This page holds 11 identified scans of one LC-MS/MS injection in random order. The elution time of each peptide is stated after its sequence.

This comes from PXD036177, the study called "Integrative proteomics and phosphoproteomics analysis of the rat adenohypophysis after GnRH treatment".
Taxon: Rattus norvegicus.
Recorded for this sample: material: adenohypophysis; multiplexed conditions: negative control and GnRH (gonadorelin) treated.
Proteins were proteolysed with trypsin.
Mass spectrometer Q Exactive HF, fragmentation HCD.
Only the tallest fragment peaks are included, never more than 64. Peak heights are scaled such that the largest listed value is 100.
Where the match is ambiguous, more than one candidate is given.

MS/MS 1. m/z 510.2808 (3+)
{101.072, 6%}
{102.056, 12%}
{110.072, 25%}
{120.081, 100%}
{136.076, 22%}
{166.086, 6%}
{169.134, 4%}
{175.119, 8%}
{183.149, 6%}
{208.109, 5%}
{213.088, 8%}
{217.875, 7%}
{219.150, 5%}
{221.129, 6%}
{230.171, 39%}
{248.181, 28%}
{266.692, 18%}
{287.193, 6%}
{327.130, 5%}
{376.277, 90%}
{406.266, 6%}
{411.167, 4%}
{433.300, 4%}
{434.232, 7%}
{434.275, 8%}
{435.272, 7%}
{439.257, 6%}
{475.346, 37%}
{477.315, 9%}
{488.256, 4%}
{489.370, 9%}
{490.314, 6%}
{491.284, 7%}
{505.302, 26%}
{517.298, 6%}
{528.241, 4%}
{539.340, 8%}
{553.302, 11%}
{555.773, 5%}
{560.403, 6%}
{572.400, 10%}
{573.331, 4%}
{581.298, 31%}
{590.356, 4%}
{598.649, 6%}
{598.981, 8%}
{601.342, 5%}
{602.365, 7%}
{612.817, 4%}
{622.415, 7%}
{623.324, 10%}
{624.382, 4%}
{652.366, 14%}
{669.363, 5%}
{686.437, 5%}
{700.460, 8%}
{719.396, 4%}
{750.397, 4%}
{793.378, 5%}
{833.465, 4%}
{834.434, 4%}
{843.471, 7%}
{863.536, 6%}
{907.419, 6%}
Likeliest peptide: [TMT6plex]-GM[Oxidation]FPDNFVK[TMT6plex]
Probability: 99%
Fragment ions:
| m/z | ion |
|---|---|
| 120.08 | imm(F) |
| 213.09 | int PD |
| 230.17 | intact tag |
| 287.19 | b1 |
| 327.13 | int PDN |
| 376.28 | y1 |
| 434.23 | b2 |
| 475.35 | y2 |
| 517.30 | b3-CH4SO |
| 553.30 | a3 |
| 581.30 | b3 |
| 612.82 | y8-H2O++ |
| 622.42 | y3 |
| 793.38 | b5 |
| 907.42 | b6 |
tR = 41.5 min

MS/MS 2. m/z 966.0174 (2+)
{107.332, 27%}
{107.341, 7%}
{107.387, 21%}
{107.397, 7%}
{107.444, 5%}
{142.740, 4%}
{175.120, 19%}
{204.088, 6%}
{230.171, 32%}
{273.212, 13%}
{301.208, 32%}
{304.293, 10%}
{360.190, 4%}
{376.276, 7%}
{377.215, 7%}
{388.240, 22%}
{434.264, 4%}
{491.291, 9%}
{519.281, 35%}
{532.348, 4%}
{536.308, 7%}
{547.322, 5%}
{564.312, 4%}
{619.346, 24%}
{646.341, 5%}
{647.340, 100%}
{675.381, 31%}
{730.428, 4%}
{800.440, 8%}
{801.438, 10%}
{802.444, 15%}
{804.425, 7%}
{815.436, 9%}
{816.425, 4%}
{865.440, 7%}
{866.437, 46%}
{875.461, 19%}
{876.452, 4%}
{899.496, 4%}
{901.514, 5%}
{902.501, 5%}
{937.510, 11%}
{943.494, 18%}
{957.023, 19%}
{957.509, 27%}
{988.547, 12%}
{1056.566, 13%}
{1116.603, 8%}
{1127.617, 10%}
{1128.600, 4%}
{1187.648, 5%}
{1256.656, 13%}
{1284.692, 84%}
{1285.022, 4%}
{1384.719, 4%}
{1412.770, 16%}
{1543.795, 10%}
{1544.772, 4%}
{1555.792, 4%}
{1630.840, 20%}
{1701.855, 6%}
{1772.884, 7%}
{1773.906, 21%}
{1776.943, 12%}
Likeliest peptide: [TMT6plex]-ASMQPAQIAEGAGITTR
Probability: 99%
Fragment ions:
| m/z | ion |
|---|---|
| 175.12 | y1 |
| 230.17 | intact tag |
| 273.21 | a1 |
| 301.21 | b1 |
| 360.19 | y3-NH3 |
| 377.22 | y3 |
| 388.24 | b2 |
| 491.29 | a3 |
| 519.28 | b3 |
| 547.32 | y5 |
| 619.35 | a4 |
| 647.34 | b4 |
| 675.38 | y7 |
| 804.43 | y8 |
| 815.44 | b6 |
| 875.46 | y9 |
| 943.49 | b7 |
| 957.02 | parent-H2O++ |
| 957.51 | parent-NH3++ |
| 988.55 | y10 |
| 1056.57 | b8 |
| 1116.60 | y11 |
| 1127.62 | b9 |
| 1187.65 | y12 |
| 1256.66 | b10 |
| 1284.69 | y13 |
| 1384.72 | b12 |
| 1412.77 | y14 |
| 1543.80 | y15 |
| 1630.84 | y16 |
tR = 36.5 min

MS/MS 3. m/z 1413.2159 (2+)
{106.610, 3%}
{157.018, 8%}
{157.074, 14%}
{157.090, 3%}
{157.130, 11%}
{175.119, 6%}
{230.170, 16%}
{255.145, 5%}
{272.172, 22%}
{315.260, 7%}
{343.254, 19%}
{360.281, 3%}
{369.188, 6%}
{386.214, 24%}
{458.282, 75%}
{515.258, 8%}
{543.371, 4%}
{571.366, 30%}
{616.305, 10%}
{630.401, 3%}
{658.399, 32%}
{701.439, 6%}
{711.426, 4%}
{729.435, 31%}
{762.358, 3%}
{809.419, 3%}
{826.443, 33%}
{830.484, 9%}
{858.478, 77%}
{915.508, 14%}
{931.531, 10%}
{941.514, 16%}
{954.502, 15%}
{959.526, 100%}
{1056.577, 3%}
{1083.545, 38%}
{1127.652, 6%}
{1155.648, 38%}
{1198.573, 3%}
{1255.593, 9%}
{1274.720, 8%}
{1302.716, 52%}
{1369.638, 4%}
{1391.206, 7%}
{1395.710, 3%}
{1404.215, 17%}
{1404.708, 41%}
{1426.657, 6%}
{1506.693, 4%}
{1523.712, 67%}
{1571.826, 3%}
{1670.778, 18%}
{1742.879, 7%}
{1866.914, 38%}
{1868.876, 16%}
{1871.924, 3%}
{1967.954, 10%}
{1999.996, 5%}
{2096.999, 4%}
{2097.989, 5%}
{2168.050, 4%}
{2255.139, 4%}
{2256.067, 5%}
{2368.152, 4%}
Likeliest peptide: [TMT6plex]-LDLSAETPVFPGNGDEQPLTENPR
Probability: 99%
Fragment ions:
| m/z | ion |
|---|---|
| 175.12 | y1 |
| 230.17 | intact tag |
| 255.15 | y2-NH3 |
| 272.17 | y2 |
| 315.26 | a1 |
| 343.25 | b1 |
| 369.19 | y3-NH3 |
| 386.21 | y3 |
| 458.28 | b2 |
| 515.26 | y4 |
| 543.37 | a3 |
| 571.37 | b3 |
| 616.31 | y5 |
| 630.40 | a4 |
| 658.40 | b4 |
| 701.44 | a5 |
| 711.43 | b5-H2O |
| 729.44 | b5 |
| 762.36 | y14++ |
| 809.42 | y7-NH3 |
| 826.44 | y7 |
| 830.48 | a6 |
| 858.48 | b6 |
| 931.53 | a7 |
| 941.51 | b7-H2O |
| 954.50 | y8 |
| 959.53 | b7 |
| 1056.58 | b8 |
| 1083.55 | y9 |
| 1127.65 | a9 |
| 1155.65 | b9 |
| 1198.57 | y10 |
| 1255.59 | y11 |
| 1274.72 | a10 |
| 1302.72 | b10 |
| 1369.64 | y12 |
| 1404.22 | parent-H2O++ |
| 1404.71 | parent-NH3++ |
| 1426.66 | y13 |
| 1506.69 | y14-NH3 |
| 1523.71 | y14 |
| 1670.78 | y15 |
| 1742.88 | b15 |
| 1866.91 | y17 |
| 1871.92 | b16 |
| 1967.95 | y18 |
| 2000.00 | b17 |
| 2368.15 | y22 |
tR = 47.5 min

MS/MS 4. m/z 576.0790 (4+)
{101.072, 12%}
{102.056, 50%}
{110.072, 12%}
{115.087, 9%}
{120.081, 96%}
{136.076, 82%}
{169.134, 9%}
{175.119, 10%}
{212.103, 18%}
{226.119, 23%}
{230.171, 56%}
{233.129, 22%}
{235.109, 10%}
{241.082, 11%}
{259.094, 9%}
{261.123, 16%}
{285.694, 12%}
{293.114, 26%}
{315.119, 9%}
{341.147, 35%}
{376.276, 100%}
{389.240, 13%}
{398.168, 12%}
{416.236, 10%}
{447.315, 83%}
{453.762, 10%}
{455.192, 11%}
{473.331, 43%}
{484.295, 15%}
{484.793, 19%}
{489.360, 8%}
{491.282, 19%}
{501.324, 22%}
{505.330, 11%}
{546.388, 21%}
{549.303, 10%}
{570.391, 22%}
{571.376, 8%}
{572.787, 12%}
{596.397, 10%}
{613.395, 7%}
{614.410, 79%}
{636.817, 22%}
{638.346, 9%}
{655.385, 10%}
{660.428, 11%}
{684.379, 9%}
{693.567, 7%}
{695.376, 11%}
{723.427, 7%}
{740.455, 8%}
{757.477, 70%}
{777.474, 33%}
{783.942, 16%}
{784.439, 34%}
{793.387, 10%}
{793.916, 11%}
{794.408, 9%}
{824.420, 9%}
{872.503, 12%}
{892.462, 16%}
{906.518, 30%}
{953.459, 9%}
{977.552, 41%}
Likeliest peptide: [TMT6plex]-ALSIYEALGGPQDPNVAK[TMT6plex]
Probability: 99%
Fragment ions:
| m/z | ion |
|---|---|
| 101.07 | imm(Q) |
| 102.06 | imm(E) |
| 136.08 | imm(Y) |
| 212.10 | int PN |
| 226.12 | int PQ |
| 230.17 | intact tag |
| 293.11 | int YE |
| 341.15 | int PQD |
| 376.28 | y1 |
| 398.17 | int GPQD |
| 447.32 | y2 |
| 455.19 | int QDPN |
| 473.33 | a3 |
| 501.32 | b3 |
| 546.39 | y3 |
| 549.30 | y8++ |
| 596.40 | b4-H2O |
| 614.41 | b4 |
| 660.43 | y4 |
| 740.46 | y5-NH3 |
| 757.48 | y5 |
| 777.47 | b5 |
| 872.50 | y6 |
| 906.52 | b6 |
| 977.55 | b7 |
tR = 48.0 min

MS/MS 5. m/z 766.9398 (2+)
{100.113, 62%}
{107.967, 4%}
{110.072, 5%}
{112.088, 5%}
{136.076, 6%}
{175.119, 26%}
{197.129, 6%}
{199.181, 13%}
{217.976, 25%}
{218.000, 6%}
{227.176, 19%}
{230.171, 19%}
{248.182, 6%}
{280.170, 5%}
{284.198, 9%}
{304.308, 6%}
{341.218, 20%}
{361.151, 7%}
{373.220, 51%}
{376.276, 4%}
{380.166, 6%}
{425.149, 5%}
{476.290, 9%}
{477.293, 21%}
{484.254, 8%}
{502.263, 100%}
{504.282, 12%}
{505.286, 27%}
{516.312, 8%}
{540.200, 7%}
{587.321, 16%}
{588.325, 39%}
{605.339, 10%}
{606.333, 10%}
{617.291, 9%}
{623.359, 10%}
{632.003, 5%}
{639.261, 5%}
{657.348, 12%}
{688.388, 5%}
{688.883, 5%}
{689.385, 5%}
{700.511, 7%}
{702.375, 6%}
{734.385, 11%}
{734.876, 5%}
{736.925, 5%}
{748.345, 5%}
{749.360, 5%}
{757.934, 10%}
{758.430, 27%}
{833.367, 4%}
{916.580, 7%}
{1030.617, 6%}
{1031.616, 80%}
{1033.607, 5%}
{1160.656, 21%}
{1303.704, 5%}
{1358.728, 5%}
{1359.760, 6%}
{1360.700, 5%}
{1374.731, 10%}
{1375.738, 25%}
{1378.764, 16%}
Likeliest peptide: [TMT6plex]-LK[TMT6plex]SEDEPTR
Probability: 95%
Fragment ions:
| m/z | ion |
|---|---|
| 112.09 | imm(R-NH3) |
| 175.12 | y1 |
| 230.17 | intact tag |
| 373.22 | y3 |
| 484.25 | y4-H2O |
| 502.26 | y4 |
| 516.31 | b5++ |
| 617.29 | y5 |
| 700.51 | b2 |
| 757.93 | parent-H2O++ |
| 758.43 | parent-NH3++ |
| 833.37 | y7 |
| 916.58 | b4 |
| 1031.62 | b5 |
| 1160.66 | b6 |
tR = 17.0 min

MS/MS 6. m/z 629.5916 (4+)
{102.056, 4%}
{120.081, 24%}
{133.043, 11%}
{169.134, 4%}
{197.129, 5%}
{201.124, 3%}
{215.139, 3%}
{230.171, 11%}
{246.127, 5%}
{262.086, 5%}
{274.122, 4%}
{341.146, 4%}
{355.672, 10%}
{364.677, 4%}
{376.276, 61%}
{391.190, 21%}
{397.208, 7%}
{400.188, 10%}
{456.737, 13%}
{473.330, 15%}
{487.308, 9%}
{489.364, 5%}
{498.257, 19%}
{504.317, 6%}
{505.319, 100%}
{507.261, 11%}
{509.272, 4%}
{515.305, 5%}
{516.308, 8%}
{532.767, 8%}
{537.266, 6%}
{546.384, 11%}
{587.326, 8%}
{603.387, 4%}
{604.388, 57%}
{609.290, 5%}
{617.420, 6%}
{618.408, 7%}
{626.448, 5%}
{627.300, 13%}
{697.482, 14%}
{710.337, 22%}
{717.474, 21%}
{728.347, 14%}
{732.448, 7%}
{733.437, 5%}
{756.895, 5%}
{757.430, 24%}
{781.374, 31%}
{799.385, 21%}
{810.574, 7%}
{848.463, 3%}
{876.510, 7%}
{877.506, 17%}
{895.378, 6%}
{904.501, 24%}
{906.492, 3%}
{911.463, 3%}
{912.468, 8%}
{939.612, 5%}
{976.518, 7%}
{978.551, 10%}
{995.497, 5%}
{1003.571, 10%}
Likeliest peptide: [TMT6plex]-EIDLGFVPEGGPVGADDIEK[TMT6plex]
Probability: 99%
Fragment ions:
| m/z | ion |
|---|---|
| 102.06 | imm(E) |
| 120.08 | imm(F) |
| 230.17 | intact tag |
| 341.15 | int PEGG |
| 376.28 | y1 |
| 487.31 | y2-H2O |
| 505.32 | y2 |
| 537.27 | int PEGGPV |
| 587.33 | b3 |
| 618.41 | y3 |
| 733.44 | y4 |
| 756.90 | y13++ |
| 757.43 | b5 |
| 848.46 | y5 |
| 876.51 | a6 |
| 904.50 | b6 |
| 976.52 | y7 |
| 1003.57 | b7 |
Probably mixed in: [TMT6plex]-ILGLAIESQDAGIK[TMT6plex], 3+, precursor 629.39. Ions: y2 489.36, y3 546.38, y4 617.42, b4 626.45, b5 697.48, y5 732.45, b7 939.61
tR = 48.8 min

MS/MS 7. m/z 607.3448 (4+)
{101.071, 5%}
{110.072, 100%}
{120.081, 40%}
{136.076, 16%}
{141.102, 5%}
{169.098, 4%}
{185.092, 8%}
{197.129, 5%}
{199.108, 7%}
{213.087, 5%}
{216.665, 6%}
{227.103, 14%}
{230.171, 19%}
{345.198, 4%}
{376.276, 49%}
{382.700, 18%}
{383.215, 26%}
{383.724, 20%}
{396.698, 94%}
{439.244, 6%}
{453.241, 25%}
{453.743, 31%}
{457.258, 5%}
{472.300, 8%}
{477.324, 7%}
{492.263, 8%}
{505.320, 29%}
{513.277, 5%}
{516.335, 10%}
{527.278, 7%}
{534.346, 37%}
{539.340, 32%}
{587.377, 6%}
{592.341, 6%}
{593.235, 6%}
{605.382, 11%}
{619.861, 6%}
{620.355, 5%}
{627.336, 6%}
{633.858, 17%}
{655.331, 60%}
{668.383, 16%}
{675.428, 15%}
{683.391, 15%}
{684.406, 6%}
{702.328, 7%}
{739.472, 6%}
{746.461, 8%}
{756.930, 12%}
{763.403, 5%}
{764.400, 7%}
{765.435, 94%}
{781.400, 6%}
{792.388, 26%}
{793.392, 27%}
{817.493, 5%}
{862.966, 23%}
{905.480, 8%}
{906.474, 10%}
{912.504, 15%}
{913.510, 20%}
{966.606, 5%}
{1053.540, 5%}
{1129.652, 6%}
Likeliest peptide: [TMT6plex]-ELPLGVQYHVFPDPAGTK[TMT6plex]
Probability: 99%
Fragment ions:
| m/z | ion |
|---|---|
| 101.07 | imm(Q) |
| 110.07 | imm(H) |
| 120.08 | imm(F) |
| 136.08 | imm(Y) |
| 230.17 | intact tag |
| 376.28 | y1 |
| 472.30 | b2 |
| 477.32 | y2 |
| 516.34 | y3-H2O |
| 534.35 | y3 |
| 587.38 | y4-H2O |
| 605.38 | y4 |
| 633.86 | b9++ |
| 683.39 | b10++ |
| 756.93 | b11++ |
| 862.97 | b13++ |
| 1129.65 | b8 |
Probably mixed in: [TMT6plex]-DFYHLFPEYK[TMT6plex], 3+, precursor 606.33. Ions: b2 492.26, y2 539.34, b3 655.33, y3 668.38, y4 765.44, b4 792.39, b5 905.48, y5 912.50
tR = 47.2 min

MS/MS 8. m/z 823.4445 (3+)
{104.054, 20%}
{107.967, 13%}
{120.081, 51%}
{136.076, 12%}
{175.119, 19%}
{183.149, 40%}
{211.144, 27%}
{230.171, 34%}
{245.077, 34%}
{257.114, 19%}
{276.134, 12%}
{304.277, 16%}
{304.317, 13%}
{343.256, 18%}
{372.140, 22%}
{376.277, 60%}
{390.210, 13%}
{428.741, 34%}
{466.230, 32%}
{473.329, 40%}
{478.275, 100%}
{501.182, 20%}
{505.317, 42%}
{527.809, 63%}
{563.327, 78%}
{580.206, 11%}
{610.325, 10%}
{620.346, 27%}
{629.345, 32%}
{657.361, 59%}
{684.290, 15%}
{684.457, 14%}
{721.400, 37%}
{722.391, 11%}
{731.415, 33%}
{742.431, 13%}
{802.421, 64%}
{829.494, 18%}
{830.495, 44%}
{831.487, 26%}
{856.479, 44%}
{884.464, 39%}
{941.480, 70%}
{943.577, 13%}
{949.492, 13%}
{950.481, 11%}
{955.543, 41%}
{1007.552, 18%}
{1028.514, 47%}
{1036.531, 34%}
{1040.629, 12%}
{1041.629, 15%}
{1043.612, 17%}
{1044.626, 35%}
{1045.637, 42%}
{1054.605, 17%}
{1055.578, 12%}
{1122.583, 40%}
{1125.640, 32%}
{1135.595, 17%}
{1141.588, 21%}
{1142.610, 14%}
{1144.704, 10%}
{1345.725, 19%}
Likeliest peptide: [TMT6plex]-GDLNLNVVAMALSGYTDEK[TMT6plex]
Probability: 99%
Fragment ions:
| m/z | ion |
|---|---|
| 104.05 | imm(M) |
| 136.08 | imm(Y) |
| 230.17 | intact tag |
| 376.28 | y1 |
| 505.32 | y2 |
| 620.35 | y3 |
| 629.35 | b4 |
| 721.40 | y4 |
| 742.43 | b5 |
| 856.48 | b6 |
| 884.46 | y5 |
| 941.48 | y6 |
| 955.54 | b7 |
| 1028.51 | y7 |
| 1054.61 | b8 |
| 1125.64 | b9 |
| 1141.59 | y8 |
tR = 55.2 min

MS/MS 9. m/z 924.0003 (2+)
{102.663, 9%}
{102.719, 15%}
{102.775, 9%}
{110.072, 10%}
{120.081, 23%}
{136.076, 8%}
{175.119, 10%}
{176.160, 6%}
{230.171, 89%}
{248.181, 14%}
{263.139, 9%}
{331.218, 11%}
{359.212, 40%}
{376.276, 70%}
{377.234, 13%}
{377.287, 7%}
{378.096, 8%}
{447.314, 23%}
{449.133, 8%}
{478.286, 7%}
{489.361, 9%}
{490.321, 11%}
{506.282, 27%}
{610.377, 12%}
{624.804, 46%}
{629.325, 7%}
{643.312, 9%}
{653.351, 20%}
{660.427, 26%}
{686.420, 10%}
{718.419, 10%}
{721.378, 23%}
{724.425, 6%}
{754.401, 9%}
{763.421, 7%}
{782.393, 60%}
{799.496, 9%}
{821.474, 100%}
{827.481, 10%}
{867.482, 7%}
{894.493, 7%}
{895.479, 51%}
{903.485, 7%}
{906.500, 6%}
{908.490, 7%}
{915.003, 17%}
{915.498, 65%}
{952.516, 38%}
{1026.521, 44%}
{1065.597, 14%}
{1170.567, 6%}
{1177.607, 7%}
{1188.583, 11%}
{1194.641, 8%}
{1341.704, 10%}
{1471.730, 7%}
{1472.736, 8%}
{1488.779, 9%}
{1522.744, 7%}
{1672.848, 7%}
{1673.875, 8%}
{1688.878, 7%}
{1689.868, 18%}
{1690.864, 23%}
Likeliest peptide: [TMT6plex]-EFFEIMPNYAK[TMT6plex]
Probability: 99%
Fragment ions:
| m/z | ion |
|---|---|
| 120.08 | imm(F) |
| 136.08 | imm(Y) |
| 230.17 | intact tag |
| 331.22 | a1 |
| 359.21 | b1 |
| 376.28 | y1 |
| 447.31 | y2 |
| 478.29 | a2 |
| 506.28 | b2 |
| 610.38 | y3 |
| 653.35 | b3 |
| 724.43 | y4 |
| 754.40 | a4 |
| 782.39 | b4 |
| 821.47 | y5 |
| 867.48 | a5 |
| 895.48 | b5 |
| 952.52 | y6 |
| 1026.52 | b6 |
| 1065.60 | y7 |
| 1177.61 | y8-NH3 |
| 1194.64 | y8 |
| 1341.70 | y9 |
| 1488.78 | y10 |
tR = 49.1 min

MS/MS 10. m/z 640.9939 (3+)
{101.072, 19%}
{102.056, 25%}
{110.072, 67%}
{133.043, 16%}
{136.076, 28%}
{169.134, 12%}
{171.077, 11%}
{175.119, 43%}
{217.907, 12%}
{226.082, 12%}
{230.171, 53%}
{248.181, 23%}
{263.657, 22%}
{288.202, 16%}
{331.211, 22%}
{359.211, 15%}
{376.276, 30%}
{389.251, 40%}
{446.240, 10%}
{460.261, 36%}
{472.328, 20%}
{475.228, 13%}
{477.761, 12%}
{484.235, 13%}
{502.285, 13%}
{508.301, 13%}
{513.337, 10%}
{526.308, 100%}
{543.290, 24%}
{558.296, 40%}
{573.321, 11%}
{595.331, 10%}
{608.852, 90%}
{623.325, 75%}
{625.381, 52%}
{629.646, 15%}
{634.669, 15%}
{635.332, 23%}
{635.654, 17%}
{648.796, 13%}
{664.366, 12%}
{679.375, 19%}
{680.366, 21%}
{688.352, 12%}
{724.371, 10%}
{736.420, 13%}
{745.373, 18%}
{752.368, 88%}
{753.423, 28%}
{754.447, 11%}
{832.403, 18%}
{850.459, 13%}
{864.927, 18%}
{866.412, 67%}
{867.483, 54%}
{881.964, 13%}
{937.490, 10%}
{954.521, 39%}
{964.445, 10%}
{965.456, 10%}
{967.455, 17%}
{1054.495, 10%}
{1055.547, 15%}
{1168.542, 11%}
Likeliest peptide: [TMT6plex]-ETYENTSNQVHTLR
Probability: 99%
Fragment ions:
| m/z | ion |
|---|---|
| 101.07 | imm(Q) |
| 102.06 | imm(E) |
| 110.07 | imm(H) |
| 136.08 | imm(Y) |
| 175.12 | y1 |
| 230.17 | intact tag |
| 263.66 | y4++ |
| 288.20 | y2 |
| 359.21 | b1 |
| 389.25 | y3 |
| 460.26 | b2 |
| 477.76 | y8++ |
| 508.30 | y4-H2O |
| 526.31 | y4 |
| 595.33 | a3 |
| 623.33 | b3 |
| 625.38 | y5 |
| 724.37 | a4 |
| 736.42 | y6-NH3 |
| 752.37 | b4 |
| 753.42 | y6 |
| 850.46 | y7-NH3 |
| 864.93 | b13-H2O++ |
| 866.41 | b5 |
| 867.48 | y7 |
| 937.49 | y8-NH3 |
| 954.52 | y8 |
| 967.46 | b6 |
| 1054.50 | b7 |
| 1055.55 | y9 |
| 1168.54 | b8 |
tR = 18.4 min

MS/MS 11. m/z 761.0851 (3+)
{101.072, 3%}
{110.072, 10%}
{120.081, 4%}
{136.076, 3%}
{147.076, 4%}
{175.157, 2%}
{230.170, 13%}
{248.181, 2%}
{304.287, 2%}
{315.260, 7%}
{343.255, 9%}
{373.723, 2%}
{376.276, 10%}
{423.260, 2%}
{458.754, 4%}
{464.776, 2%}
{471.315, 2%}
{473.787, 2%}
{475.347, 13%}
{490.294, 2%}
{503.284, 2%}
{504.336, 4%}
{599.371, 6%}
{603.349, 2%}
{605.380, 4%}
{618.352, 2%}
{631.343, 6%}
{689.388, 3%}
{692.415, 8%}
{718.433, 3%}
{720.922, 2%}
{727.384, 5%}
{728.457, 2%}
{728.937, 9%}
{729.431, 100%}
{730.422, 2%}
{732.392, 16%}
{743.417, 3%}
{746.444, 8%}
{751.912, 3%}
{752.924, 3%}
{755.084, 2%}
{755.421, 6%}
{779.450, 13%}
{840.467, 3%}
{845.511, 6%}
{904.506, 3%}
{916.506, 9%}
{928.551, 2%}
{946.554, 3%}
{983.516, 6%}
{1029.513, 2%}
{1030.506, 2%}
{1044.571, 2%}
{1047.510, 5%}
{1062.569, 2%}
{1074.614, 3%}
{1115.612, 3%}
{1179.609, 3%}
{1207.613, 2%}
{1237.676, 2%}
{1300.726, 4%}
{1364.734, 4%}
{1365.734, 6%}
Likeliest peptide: [TMT6plex]-GAIQFVTQYQHSSTQK[TMT6plex]
Probability: 99%
Fragment ions:
| m/z | ion |
|---|---|
| 101.07 | imm(Q) |
| 110.07 | imm(H) |
| 120.08 | imm(F) |
| 136.08 | imm(Y) |
| 230.17 | intact tag |
| 376.28 | y1 |
| 458.75 | y6++ |
| 471.32 | b3 |
| 504.34 | y2 |
| 599.37 | b4 |
| 605.38 | y3 |
| 692.42 | y4 |
| 746.44 | b5 |
| 751.91 | b11++ |
| 755.08 | parent-H2O+++ |
| 755.42 | parent-NH3+++ |
| 779.45 | y5 |
| 845.51 | b6 |
| 916.51 | y6 |
| 928.55 | b7-H2O |
| 946.55 | b7 |
| 1044.57 | y7 |
| 1074.61 | b8 |
| 1207.61 | y8 |
| 1237.68 | b9 |
| 1365.73 | b10 |
Probably mixed in: [TMT6plex]-IM[Oxidation]QWQDVK[TMT6plex], 2+, precursor 761.43. Ions: y2 475.35, b3 618.35, y4 718.43, y5 904.51, b6 1047.51, y7 1179.61
tR = 36.2 min